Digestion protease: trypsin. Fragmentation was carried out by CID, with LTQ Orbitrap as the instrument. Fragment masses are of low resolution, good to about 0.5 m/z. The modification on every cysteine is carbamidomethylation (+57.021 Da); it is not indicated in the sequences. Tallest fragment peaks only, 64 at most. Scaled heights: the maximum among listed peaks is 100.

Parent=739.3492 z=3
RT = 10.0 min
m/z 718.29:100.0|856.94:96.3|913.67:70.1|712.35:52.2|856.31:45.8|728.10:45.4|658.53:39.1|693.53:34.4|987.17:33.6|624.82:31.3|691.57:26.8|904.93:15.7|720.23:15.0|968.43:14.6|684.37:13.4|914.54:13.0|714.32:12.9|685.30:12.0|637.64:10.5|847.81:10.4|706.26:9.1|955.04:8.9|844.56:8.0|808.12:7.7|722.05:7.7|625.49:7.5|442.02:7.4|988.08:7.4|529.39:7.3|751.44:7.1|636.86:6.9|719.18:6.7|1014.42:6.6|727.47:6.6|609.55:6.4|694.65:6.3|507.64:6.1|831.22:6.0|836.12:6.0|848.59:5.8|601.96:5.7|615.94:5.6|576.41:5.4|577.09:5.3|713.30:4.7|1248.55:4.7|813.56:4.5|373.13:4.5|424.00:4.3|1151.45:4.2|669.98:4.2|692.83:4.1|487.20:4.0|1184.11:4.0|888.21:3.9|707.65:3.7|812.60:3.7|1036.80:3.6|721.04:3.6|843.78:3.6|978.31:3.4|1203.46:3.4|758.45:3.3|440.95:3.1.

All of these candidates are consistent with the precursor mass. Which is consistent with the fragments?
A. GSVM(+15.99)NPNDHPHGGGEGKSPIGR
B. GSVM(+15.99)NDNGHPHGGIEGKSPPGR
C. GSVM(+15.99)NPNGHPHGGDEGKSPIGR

Option A, GSVM(+15.99)NPNDHPHGGGEGKSPIGR. For the b and y ions, the match counts are 23 for A, 5 for B and 14 for C.

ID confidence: near certain
Peak annotations: 529.39 (y5); 714.32 (y7); 1014.42 (y11); 1151.45 (y12); 576.41 (y12^2); 1248.55 (y13); 693.53 (y14^2); 808.12 (y16^2); 856.31 (y17^2); 913.67 (y18^2); 987.17 (y19^2); 691.57 (y20^3); 831.22 (b8); 968.43 (b9); 844.56 (b17^2); 684.37 (y14-H2O^2); 373.13 (b4-H2O); 487.20 (b5-H2O); 624.82 (y13^2 or b19^3); 658.53 (y19^3 or b13^2); 847.81 (y17-H2O^2 or y17-NH3^2); 904.93 (y18-NH3^2 or y18-H2O^2)